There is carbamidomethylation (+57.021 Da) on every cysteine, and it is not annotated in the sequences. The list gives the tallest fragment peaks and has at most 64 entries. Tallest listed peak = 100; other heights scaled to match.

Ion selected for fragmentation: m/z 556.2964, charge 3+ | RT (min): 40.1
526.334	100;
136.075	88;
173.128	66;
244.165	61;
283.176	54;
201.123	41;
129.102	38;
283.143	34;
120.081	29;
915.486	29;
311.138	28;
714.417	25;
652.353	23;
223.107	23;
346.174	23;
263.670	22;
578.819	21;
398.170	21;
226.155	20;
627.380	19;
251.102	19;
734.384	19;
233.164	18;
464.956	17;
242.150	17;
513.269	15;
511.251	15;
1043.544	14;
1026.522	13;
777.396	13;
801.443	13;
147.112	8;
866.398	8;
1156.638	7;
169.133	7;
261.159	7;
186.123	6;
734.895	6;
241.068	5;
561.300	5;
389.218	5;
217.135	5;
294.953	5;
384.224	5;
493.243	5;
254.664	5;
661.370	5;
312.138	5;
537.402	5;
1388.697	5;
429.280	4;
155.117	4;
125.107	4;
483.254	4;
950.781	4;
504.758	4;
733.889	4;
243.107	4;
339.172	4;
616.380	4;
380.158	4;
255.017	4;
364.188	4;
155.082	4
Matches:
1. LSYFLQNSSTPGKPK	99%
Elemental formula: C76H119N19O23
Theoretical neutral mass: 1665.8726 Da
Error: -3.1 ppm
Source protein: Regulator of G-protein signaling 2 (RGS2, P41220)
Residues: 45-59
Organism: Homo sapiens
Residues the ladder does not order: G12-K13
Labelled peaks: 120.081 imm. F | 129.102 y1-H2O+ | 136.075 imm. Y | 147.112 y1+ | 155.082 internal PG | 173.128 a2+ | 186.123 internal GK | 201.123 b2+ | 223.107 internal SY-CO | 226.155 y2-H2O+ | 233.164 internal FL-CO | 242.150 internal LQ | 243.107 internal QN | 244.165 y2+ | 251.102 internal SY | 261.159 internal FL | 263.670 y5++ | 283.143 internal YF-CO | 283.176 internal PGK | 311.138 internal YF | 346.174 b3-H2O+ | 364.188 b3+ | 380.158 internal SYF-H2O | 384.224 internal TPGK | 389.218 internal FLQ | 398.170 internal SYF | 429.280 y4+ | 493.243 b4-H2O+ | 511.251 b4+ | 513.269 y10-H2O++ | 526.334 y5+ | 578.819 y11++ | 627.380 y6+ | 652.353 y12++ | 714.417 y7+ | 733.889 y13++ | 734.384 b6-H2O+ | 777.396 y14++ | 801.443 y8+ | 915.486 y9+ | 1026.522 y10-NH3+ | 1043.544 y10+ | 1156.638 y11+

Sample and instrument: The sample was obtained from Homo sapiens. Enzyme: trypsin. Fragmentation method: HCD.